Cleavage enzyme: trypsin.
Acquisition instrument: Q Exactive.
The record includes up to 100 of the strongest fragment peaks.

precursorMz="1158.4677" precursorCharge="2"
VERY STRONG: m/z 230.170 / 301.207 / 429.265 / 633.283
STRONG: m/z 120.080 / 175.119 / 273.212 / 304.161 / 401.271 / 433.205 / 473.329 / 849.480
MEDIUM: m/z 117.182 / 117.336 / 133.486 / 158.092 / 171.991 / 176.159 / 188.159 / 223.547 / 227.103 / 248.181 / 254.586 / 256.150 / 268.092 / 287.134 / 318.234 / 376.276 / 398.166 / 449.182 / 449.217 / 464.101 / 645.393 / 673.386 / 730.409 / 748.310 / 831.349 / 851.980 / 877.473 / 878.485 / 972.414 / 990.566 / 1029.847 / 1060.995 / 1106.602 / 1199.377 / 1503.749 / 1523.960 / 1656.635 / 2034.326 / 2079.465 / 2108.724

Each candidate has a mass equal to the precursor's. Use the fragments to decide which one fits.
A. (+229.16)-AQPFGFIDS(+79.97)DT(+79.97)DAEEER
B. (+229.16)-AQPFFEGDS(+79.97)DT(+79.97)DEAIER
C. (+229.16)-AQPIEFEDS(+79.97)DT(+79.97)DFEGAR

Selected: A, (+229.16)-AQPFGFIDS(+79.97)DT(+79.97)DAEEER.

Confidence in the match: very strong, 99%
Peak identities:
Imm-F 120.080
y1-NH3 158.092
y1 175.119
whole tag 230.170
a1 273.212
y2-NH3 287.134
b1 301.207
y2 304.161
a2 401.271
b2 429.265
y3 433.205
int(PFGF) 449.217
y5 633.283
a4 645.393
b4 673.386
b5 730.409
y6 748.310
y7-H3PO4 831.349
a6 849.480
b6 877.473
b7 990.566